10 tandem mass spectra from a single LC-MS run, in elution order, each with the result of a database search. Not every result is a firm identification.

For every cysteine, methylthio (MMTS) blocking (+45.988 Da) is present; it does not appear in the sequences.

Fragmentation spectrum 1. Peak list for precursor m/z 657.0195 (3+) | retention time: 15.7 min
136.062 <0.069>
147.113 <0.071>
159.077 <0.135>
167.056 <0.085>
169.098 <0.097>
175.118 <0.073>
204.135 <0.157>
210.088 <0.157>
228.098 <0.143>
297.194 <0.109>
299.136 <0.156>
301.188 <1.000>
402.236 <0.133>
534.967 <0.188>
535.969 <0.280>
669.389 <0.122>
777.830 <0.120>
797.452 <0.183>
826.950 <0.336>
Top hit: GTSAPAKESSQKGAPAVTPGK - 90%
Ions assigned:
mz,ion
147.113,y1
204.135,y2
301.188,y3
402.236,y4
669.389,y7
797.452,y9
826.950,y17++
159.077,b2
228.098,b3-H2O
299.136,b4-H2O
169.098,int AP
297.194,int PAK

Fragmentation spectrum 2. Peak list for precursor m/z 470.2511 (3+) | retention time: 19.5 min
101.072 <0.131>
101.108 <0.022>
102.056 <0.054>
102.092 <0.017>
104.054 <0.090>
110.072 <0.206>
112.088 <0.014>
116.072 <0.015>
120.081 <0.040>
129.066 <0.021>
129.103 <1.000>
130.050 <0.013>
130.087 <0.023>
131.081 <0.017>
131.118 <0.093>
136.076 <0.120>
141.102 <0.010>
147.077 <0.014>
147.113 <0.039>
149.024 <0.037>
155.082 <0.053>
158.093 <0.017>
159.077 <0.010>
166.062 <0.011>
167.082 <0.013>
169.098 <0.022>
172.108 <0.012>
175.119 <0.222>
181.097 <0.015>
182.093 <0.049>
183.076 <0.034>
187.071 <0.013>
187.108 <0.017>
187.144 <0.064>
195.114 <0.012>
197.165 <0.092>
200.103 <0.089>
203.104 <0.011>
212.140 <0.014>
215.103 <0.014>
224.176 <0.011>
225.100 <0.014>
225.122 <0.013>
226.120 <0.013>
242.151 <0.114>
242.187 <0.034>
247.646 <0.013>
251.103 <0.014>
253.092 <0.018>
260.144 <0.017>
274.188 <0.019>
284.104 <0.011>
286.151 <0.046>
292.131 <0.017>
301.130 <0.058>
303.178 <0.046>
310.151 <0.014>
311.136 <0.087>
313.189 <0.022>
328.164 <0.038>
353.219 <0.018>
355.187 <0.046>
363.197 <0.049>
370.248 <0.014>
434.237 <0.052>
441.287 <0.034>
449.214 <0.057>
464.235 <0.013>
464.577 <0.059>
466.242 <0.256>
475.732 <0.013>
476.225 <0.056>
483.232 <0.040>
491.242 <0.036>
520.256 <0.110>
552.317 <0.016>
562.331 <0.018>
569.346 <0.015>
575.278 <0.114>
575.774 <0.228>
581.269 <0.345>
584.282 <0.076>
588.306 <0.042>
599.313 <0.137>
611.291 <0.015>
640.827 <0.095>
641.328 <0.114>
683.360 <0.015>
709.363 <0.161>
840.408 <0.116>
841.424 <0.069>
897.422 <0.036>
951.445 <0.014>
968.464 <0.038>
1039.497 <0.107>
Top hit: KLQAQMKDYQR - 99%
Ions assigned:
mz,ion
175.119,y1
303.178,y2
466.242,y3
581.269,y4
709.363,y5
355.187,y5++
840.408,y6
968.464,y7
1039.497,y8
520.256,y8++
584.282,y9++
640.827,y10++
242.187,b2
370.248,b3
441.287,b4
569.346,b5
158.093,y1-NH3
286.151,y2-NH3
449.214,y3-NH3
951.445,y7-NH3
475.732,y7-H2O++
476.225,y7-NH3++
575.278,y9-H2O++
575.774,y9-NH3++
224.176,b2-H2O
353.219,b3-NH3
212.140,b4-H2O++
552.317,b5-NH3
683.360,b6-NH3
101.108,a1
464.577,parent-NH3+++
172.108,int QA-CO
200.103,int QA
242.151,int LQ
260.144,int MK
292.131,int YQ
313.189,int LQA
328.164,int QAQ
101.072,immonium Q
104.054,immonium M
112.088,immonium R-NH3
136.076,immonium Y
641.328,y10++ iso1

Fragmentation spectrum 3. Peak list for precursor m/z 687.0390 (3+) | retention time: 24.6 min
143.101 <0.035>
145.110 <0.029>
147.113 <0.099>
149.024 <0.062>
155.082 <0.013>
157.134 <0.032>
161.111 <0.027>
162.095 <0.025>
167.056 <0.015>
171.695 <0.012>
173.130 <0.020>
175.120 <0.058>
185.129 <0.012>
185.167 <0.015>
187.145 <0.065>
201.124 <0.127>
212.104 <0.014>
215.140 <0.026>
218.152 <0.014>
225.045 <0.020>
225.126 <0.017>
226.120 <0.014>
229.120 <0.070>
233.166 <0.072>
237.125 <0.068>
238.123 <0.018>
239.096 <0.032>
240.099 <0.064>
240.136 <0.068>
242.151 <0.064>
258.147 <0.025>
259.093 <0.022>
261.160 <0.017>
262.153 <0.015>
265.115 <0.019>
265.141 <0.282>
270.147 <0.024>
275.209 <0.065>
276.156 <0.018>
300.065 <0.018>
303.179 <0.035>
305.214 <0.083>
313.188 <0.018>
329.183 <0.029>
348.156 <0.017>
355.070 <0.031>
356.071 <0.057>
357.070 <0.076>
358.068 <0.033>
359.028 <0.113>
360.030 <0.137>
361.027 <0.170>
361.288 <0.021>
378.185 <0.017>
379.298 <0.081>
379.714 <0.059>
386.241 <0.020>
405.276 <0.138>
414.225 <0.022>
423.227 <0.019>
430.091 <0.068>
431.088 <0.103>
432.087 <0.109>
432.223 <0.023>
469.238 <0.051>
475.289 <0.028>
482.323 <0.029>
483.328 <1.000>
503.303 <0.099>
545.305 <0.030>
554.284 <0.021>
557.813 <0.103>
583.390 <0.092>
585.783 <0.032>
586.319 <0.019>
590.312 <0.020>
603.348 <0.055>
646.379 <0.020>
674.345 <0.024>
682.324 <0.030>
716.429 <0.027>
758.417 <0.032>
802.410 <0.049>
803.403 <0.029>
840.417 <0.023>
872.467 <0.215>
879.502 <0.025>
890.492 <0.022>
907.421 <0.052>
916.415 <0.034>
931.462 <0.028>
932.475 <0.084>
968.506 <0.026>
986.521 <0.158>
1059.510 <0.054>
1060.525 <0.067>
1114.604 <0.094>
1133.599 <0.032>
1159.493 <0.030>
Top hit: unidentified

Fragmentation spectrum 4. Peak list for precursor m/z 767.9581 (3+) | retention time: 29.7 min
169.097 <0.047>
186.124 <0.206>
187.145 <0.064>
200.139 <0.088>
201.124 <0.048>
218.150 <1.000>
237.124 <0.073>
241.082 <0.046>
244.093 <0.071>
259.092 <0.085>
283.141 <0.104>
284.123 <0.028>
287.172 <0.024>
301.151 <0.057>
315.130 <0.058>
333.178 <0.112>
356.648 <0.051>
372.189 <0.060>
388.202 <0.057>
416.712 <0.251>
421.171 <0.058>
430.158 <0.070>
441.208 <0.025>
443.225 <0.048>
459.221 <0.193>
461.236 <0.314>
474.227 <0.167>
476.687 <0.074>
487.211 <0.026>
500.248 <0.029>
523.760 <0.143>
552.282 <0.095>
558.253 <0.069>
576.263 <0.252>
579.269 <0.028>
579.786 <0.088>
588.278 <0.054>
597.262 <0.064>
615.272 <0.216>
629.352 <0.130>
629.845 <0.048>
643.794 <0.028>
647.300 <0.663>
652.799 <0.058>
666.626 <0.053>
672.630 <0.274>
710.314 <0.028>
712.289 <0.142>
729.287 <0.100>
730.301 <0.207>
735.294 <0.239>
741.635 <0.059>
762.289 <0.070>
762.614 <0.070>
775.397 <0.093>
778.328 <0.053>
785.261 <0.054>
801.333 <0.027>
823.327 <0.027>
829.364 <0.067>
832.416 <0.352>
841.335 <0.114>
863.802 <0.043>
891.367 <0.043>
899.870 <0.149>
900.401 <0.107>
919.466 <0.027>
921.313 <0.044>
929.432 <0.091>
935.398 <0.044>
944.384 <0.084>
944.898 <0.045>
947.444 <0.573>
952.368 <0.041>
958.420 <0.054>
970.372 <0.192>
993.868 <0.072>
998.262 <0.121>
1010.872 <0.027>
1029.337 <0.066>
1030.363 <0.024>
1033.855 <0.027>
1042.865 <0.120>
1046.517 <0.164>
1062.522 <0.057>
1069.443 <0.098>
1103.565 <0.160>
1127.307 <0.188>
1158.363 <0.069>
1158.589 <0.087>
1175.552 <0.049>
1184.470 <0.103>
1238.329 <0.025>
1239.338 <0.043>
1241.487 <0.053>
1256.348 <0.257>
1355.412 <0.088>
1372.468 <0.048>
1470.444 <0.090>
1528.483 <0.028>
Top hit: no peptide assigned

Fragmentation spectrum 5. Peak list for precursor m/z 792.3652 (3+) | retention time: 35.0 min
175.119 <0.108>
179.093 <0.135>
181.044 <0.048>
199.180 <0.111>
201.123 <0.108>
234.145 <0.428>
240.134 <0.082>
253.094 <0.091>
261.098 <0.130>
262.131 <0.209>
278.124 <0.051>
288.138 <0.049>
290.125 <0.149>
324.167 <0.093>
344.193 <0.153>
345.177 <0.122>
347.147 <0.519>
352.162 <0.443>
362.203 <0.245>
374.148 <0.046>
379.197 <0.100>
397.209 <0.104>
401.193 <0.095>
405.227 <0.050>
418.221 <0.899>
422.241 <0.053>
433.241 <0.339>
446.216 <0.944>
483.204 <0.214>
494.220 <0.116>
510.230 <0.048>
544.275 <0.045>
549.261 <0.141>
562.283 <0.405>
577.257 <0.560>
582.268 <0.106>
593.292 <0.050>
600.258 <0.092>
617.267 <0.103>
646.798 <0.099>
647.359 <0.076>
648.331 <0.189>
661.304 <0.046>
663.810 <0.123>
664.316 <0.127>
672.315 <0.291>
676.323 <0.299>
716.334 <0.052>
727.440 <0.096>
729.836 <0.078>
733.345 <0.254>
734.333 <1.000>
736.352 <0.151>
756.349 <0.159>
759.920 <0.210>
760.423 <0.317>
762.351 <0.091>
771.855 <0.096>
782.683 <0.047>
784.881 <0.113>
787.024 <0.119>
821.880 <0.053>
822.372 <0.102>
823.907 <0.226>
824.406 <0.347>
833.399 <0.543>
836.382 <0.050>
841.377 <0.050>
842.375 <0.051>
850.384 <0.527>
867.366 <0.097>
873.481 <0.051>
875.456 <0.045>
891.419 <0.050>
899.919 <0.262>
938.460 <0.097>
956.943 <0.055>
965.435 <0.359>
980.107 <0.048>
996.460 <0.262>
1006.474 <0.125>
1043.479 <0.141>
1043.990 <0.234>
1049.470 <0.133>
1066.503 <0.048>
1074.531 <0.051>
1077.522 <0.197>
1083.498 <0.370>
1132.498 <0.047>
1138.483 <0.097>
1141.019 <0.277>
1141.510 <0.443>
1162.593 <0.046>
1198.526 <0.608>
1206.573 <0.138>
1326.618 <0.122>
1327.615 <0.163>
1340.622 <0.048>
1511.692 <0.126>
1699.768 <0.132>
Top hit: no confident match

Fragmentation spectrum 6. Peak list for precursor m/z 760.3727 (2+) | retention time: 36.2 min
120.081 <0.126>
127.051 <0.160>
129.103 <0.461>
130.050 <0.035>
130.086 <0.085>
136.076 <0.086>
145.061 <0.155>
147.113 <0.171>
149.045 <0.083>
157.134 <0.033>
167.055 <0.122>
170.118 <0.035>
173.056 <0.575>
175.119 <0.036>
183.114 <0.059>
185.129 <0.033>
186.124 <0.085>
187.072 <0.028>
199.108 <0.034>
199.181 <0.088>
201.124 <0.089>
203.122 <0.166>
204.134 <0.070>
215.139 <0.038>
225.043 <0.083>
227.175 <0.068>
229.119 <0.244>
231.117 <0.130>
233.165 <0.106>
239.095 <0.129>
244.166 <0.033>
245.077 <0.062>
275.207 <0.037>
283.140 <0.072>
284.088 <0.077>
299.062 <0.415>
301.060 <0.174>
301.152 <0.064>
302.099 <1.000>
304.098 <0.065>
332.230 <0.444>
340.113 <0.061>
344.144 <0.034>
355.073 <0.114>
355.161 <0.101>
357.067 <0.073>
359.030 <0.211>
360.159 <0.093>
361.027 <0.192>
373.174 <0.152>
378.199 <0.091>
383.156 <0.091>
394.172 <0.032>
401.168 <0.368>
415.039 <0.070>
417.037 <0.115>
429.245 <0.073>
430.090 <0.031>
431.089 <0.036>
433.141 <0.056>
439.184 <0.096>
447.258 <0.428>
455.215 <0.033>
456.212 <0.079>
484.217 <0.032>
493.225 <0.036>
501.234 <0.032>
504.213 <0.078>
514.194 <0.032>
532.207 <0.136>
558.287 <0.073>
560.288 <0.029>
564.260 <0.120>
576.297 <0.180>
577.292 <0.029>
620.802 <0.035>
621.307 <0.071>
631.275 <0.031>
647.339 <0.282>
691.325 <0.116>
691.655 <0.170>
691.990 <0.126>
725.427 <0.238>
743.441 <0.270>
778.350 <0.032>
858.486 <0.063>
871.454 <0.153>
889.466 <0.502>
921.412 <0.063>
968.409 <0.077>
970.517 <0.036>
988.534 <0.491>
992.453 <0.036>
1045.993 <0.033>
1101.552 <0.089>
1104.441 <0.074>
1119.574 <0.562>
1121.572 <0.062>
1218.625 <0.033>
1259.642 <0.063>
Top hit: none found

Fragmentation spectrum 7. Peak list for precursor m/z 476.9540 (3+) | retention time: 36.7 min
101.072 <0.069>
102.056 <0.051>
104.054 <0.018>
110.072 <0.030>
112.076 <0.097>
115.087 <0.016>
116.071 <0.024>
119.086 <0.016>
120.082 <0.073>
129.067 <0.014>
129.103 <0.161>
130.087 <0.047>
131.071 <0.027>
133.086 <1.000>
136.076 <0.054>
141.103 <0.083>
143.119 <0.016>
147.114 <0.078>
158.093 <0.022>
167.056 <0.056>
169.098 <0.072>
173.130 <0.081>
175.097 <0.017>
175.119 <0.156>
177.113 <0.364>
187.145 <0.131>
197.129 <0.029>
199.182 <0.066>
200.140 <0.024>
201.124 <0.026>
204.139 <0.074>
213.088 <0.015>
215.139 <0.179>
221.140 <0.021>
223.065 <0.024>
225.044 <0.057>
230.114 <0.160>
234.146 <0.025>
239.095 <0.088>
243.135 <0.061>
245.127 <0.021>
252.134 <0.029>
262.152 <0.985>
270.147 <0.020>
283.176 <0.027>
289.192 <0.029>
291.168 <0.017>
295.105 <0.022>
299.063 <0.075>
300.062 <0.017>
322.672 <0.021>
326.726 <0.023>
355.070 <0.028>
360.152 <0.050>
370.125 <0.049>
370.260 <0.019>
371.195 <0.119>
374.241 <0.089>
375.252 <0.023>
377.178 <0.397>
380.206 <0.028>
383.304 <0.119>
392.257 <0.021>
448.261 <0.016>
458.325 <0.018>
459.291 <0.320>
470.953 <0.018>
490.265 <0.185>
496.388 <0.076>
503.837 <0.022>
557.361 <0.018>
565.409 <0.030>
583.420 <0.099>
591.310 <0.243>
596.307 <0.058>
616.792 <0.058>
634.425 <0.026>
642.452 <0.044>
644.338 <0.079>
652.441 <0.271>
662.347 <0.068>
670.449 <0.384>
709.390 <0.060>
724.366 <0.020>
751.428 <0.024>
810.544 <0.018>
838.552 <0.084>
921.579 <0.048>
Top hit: unknown

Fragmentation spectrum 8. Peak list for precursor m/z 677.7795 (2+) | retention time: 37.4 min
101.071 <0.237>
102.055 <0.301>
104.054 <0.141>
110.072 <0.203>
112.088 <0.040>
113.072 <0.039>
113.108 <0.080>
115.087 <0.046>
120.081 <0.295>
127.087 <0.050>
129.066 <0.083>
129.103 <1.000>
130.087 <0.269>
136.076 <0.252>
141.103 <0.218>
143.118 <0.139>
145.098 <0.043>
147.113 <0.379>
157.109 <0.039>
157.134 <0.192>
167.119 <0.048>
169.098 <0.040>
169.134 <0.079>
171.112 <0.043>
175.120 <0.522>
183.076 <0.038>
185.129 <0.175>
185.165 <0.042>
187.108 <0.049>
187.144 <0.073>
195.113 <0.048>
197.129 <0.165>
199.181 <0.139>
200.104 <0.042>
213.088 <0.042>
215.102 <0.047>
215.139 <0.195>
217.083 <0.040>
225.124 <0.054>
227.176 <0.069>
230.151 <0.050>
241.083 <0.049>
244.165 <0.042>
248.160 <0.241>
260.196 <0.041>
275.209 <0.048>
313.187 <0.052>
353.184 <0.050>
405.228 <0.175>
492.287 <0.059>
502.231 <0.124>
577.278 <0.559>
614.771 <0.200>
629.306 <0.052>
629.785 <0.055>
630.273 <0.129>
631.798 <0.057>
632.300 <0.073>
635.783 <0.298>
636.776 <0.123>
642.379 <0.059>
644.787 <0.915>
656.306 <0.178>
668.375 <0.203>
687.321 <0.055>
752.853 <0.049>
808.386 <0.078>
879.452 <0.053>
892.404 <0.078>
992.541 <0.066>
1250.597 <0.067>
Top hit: no reliable match

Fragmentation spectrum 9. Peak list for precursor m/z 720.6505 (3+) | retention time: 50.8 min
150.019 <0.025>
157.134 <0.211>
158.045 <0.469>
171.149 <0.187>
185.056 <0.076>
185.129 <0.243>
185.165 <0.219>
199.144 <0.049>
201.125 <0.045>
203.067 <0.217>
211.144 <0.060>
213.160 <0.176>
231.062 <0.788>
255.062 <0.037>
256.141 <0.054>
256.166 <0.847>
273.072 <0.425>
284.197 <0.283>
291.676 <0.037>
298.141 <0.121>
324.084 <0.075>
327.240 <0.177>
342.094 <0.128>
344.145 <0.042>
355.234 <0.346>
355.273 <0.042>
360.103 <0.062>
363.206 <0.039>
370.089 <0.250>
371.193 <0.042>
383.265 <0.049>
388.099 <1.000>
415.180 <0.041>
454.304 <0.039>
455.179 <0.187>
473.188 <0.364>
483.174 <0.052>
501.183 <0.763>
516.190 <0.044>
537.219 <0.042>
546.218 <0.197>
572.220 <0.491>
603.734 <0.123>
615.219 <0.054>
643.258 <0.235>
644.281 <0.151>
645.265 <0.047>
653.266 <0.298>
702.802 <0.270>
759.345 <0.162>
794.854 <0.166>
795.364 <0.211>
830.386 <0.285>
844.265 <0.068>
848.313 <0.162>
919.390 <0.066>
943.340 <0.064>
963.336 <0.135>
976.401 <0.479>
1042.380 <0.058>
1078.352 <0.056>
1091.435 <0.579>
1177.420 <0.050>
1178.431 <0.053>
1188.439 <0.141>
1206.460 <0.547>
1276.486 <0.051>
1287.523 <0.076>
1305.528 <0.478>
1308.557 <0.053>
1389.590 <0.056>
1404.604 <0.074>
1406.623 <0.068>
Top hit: no confident match

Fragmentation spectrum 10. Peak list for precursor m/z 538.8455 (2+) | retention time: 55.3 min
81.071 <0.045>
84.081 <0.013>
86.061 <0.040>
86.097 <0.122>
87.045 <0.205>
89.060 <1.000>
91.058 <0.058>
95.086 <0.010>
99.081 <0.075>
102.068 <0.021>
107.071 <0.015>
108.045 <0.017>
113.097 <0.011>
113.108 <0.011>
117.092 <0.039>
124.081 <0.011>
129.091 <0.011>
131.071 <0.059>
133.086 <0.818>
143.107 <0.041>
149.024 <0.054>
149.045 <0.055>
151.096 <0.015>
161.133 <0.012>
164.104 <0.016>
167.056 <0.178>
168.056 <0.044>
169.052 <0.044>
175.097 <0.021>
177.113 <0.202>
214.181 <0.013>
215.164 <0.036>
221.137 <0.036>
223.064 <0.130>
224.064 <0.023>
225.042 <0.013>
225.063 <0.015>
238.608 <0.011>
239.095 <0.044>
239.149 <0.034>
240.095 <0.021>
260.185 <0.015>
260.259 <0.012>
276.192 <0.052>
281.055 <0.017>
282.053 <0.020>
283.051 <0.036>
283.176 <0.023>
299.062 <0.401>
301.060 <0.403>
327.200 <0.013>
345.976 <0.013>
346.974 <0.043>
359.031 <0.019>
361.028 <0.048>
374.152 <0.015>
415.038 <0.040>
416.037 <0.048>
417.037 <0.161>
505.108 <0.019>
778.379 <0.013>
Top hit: unidentified

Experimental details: The sample derives from Mus musculus. Conditions of this sample: strain: C2C12; material: myoblast cell protein extract; treatment: biotinylated lnc-GD2H RNA pulldown; extract: streptavidin RNA pulldown, excised gel band. The proteins underwent trypsin digestion. Instrument | Q Exactive.